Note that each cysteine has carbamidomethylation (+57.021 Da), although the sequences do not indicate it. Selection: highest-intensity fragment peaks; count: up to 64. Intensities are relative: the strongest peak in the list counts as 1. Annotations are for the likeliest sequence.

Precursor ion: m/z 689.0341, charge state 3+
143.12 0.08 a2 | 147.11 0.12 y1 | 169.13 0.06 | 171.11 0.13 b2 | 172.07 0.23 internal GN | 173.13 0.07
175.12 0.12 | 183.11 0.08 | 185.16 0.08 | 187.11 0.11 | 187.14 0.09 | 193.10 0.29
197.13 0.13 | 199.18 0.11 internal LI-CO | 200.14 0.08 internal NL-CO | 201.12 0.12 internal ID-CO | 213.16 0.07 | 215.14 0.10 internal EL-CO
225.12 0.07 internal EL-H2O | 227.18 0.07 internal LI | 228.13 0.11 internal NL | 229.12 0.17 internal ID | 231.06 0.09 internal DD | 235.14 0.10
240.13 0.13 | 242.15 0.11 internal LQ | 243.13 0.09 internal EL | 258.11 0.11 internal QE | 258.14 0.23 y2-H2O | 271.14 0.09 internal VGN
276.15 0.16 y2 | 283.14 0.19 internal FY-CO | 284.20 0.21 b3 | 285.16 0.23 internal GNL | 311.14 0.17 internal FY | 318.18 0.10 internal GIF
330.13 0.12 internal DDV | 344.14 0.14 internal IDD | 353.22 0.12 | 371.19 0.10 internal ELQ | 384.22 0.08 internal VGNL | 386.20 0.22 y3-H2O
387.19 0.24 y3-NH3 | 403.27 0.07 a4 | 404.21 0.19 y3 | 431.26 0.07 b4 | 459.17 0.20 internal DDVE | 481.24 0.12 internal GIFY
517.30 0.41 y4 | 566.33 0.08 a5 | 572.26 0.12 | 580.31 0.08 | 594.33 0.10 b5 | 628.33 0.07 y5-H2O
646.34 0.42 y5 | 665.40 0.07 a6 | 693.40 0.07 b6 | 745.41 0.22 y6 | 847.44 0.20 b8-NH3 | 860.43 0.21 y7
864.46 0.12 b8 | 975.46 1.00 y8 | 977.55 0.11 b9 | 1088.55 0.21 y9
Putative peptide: LGIFYVGNLIDDVELQEK (secure, 99%)
Modifications: none | Formula: C95H149N21O30 | Calculated mass: 2064.0779 Da | Precursor mass error: +1.2 ppm | Matched intensity: 83% | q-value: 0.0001 | Protein match: Ribosomal protein L11 methyltransferase (prmA, C7GD50) | Species: Roseburia intestinalis | Measured neutral mass: 2064.080 Da | Order not shown by the fragments: L1-G2, G7-N8

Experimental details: Sampled organism(s): Roseburia intestinalis L1-82. Sample conditions: strain: L1-82; genome: PRJNA30005; medium: YCFA with 0.5% glucose; time: mid-exponential phase. Proteolysis was carried out with trypsin. The peptide ions were fragmented by HCD; the mass spectrometer was Q Exactive.